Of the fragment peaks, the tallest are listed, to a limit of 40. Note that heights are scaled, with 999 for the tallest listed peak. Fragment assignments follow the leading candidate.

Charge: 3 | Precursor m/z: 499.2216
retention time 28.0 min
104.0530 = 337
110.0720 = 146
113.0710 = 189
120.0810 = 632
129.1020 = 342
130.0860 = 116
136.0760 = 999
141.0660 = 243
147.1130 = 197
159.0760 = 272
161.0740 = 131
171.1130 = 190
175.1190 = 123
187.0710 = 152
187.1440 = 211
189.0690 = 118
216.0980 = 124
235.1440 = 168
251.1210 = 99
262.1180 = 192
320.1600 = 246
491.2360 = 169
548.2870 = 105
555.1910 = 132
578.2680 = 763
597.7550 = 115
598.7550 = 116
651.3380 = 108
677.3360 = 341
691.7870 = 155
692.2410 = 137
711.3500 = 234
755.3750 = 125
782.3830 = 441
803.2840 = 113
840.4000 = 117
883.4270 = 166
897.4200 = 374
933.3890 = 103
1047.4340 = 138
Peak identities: 147.1130 (y1 +K); 555.1910 (y2 +C(gsh)); 933.3890 (y5 +IQH); 1047.4340 (y6 +N); 597.7550 (y7²⁺ +F); 691.7870 (y9²⁺ +GM); 171.1130 (b2 +LG); 129.1020 (y1-H2O); 130.0860 (y1-NH3); 803.2840 (y4-NH3); 104.0530 (immonium M); 110.0720 (immonium H); 120.0810 (immonium F)
Best hit: LGMFNIQHC(gsh)K - probable, 90%
Modified residues: glutathionylation on C9
Calculated monoisotopic mass: 1494.6418 Da
Share of listed intensity explained: 30%
Cleavages seen: 7 of 9
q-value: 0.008
Protein's organism: Homo sapiens

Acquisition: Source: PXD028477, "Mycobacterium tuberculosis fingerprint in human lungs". Organisms in this study: Homo sapiens and Mycobacterium tuberculosis H37Rv. The sample: material: exhaled breath condensate; extract: total protein, trypsin digest. The proteins had been digested by trypsin. The instrument was Q Exactive HF-X.